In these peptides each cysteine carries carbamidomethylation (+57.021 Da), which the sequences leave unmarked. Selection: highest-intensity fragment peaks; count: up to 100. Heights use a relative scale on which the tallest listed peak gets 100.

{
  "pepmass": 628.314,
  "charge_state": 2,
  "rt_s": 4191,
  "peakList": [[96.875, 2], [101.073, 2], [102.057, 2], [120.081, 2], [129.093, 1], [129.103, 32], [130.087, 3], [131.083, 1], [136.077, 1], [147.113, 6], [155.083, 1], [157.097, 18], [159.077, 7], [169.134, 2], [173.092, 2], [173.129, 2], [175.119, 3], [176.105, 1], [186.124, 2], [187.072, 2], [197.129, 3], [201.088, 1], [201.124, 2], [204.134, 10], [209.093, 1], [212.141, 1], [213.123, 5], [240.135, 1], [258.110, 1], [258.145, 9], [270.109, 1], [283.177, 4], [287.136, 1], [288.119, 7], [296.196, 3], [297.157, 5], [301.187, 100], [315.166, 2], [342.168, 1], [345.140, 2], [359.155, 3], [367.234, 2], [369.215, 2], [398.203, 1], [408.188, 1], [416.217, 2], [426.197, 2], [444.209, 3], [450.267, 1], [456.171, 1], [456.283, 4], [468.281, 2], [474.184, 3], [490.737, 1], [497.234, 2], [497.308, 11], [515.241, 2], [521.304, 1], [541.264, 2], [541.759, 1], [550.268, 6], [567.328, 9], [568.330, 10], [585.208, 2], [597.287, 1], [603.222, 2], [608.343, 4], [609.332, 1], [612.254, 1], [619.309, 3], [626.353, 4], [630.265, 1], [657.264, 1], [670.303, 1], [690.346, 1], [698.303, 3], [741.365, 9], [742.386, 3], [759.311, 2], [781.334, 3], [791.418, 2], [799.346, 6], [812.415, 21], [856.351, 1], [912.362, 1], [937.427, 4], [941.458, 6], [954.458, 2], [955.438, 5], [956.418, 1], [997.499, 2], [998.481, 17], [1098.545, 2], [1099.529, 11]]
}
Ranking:
- GVTGQ(deam)ADEPVPGK | 0.99
Monoisotopic mass: 1254.6092 Da
Share of listed intensity explained: 75%
Bonds covered: 9 of 12
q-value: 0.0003
Neutral mass: 1254.613 Da
Peak labels:
147.113: y1
204.134: y2
301.187: y3
497.308: y5
626.353: y6
812.415: y8
941.458: y9
998.481: y10
1099.529: y11
550.268: y11^2
157.097: b2
258.145: b3
315.166: b4
444.209: b5
759.311: b8
955.438: b10
130.087: y1-NH3
186.124: y2-H2O
283.177: y3-H2O
608.343: y6-H2O
490.737: y10-H2O^2
541.264: y11-H2O^2
541.759: y11-NH3^2
240.135: b3-H2O
297.157: b4-H2O
426.197: b5-H2O
497.234: b6-H2O
937.427: b10-H2O
129.103: a2
416.217: a5
619.309: precursor-H2O^2
131.083: internal-TG-CO
155.083: internal-PG
159.077: internal-TG
169.134: internal-PV-CO
173.092: internal-Q(deam)A-CO
173.129: internal-VT-CO
187.072: internal-GQ(deam)
197.129: internal-PV
201.088: internal-Q(deam)A
201.124: internal-VT
258.110: internal-GQ(deam)A
270.109: internal-TGQ(deam)-H2O
288.119: internal-TGQ(deam)
359.155: internal-TGQ(deam)A

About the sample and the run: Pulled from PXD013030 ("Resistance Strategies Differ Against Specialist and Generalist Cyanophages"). Recorded for this sample: organism: Synechococcus; treatment: cyanophage infection. Digested with trypsin. Instrument: Q Exactive; fragmentation: HCD.